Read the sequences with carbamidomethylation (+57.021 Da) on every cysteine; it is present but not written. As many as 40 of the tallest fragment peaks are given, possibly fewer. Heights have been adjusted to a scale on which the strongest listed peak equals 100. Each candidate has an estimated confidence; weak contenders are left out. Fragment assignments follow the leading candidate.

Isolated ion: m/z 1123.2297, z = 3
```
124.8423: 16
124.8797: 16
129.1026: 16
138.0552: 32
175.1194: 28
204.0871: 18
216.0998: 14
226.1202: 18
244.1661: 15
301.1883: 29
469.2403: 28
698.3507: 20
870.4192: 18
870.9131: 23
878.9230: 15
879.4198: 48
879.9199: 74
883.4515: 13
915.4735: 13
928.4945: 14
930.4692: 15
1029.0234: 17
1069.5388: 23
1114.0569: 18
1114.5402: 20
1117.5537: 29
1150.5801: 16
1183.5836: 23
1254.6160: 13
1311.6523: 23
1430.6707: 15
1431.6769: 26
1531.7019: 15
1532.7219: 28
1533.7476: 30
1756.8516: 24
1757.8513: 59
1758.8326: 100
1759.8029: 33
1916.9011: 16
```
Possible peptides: unknown
Precursor neutral mass: 3366.667 Da

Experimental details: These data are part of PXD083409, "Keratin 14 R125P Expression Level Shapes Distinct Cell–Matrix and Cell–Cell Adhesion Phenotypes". This one is from Homo sapiens. Cells grown 72 h, crosslinked with DTBP, lysed in RIPA, cell bodies washed off, adhesion complexes scraped, acetone-precipitated, in-gel trypsin digested; nanoLC-MS/MS (UltiMate 3000, Q Exactive HF, 60 min gradient), Mascot/Scaffold spectral counting. Proteins were proteolysed with trypsin. Mass spectrometer used: Q Exactive HF.